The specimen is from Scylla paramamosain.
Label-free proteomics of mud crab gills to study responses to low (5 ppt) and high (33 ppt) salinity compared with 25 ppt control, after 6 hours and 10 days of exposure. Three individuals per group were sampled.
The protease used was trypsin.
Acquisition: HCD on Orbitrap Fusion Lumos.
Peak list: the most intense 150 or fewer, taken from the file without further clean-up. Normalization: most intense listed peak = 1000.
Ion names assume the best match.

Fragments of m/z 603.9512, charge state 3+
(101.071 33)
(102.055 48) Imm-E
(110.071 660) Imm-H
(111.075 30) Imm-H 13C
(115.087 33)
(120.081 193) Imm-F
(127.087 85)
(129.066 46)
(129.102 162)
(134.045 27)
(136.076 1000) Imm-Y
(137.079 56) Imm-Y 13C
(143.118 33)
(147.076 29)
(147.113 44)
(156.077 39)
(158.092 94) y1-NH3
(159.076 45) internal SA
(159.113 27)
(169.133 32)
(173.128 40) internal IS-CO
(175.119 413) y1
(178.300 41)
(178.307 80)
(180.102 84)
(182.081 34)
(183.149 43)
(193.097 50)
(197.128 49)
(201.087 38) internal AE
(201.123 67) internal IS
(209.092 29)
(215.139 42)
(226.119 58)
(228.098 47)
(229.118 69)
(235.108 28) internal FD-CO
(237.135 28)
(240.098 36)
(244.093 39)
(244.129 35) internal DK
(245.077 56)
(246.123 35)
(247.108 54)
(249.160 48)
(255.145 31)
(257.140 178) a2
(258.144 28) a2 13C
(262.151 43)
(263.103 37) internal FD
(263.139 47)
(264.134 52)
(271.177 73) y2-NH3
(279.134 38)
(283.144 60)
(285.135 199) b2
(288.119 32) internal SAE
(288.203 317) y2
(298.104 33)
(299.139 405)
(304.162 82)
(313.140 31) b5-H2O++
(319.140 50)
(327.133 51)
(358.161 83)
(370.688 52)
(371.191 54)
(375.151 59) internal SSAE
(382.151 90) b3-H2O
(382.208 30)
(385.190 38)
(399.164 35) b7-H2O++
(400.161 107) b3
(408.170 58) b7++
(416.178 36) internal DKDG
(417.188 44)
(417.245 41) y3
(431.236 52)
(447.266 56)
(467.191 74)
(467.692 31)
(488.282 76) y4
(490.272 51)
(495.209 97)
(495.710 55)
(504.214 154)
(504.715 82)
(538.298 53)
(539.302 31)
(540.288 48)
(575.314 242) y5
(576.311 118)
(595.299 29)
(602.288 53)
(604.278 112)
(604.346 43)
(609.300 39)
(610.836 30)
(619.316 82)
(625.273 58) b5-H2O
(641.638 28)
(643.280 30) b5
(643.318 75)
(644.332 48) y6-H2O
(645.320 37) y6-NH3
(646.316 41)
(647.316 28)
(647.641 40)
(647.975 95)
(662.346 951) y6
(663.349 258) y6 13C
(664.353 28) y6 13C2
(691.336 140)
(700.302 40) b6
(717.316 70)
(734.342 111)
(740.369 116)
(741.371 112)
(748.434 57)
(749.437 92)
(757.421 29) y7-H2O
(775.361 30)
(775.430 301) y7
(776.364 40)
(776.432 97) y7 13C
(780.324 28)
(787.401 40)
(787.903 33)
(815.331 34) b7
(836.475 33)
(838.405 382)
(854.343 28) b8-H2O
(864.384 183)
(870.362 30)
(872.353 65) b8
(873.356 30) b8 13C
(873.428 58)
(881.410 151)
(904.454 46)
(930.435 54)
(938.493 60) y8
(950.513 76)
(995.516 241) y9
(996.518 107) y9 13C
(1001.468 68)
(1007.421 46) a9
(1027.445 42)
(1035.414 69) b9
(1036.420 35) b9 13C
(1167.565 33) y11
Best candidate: HFDKDGN[+0.9840]GYISSAELR
Match probability: 0.98
Theoretical neutral mass: 1808.8329 Da | Precursor mass error: -0.6 ppm | Share of listed intensity explained: 53% | Backbone bonds with an ion: 13 of 15 | Neutral mass: 1808.832 Da | Stretches of unproven order: H1-F2, K4-D5